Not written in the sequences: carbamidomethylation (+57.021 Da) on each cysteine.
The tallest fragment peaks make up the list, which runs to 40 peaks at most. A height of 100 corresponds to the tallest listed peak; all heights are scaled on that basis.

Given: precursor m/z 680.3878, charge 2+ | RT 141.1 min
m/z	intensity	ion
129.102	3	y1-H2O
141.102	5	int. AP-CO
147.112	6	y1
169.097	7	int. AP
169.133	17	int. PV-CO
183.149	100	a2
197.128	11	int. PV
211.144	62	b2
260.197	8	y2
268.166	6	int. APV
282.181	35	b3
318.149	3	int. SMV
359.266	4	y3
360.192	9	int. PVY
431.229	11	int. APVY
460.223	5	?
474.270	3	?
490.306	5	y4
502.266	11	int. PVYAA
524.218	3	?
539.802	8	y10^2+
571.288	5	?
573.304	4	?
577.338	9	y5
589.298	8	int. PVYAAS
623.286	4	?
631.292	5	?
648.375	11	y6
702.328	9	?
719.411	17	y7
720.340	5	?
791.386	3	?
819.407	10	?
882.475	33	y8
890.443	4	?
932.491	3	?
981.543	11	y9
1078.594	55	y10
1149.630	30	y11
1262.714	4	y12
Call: PIAPVYAASMVLK (99%)
Formula: C64H106N14O16S
Precursor error: -1.6 ppm
Matched intensity: 88%
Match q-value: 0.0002
Protein's organism: Homo sapiens
Neutral mass: 1358.761 Da
Specificity: one end was not made by the enzyme
Residues the ladder does not order: none

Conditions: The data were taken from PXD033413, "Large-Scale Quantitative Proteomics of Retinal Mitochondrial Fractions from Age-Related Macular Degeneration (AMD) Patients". The sample comes from Homo sapiens. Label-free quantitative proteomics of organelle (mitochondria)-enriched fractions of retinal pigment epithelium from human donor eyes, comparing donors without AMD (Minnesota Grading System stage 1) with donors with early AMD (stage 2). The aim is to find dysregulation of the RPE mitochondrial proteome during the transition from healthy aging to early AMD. Sample conditions: material: retinal pigment epithelium, organelle-enriched fraction; clinical group: early AMD (Minnesota Grading System stage 2). The peptides come from proteins digested with trypsin. Instrument = Orbitrap Fusion Lumos.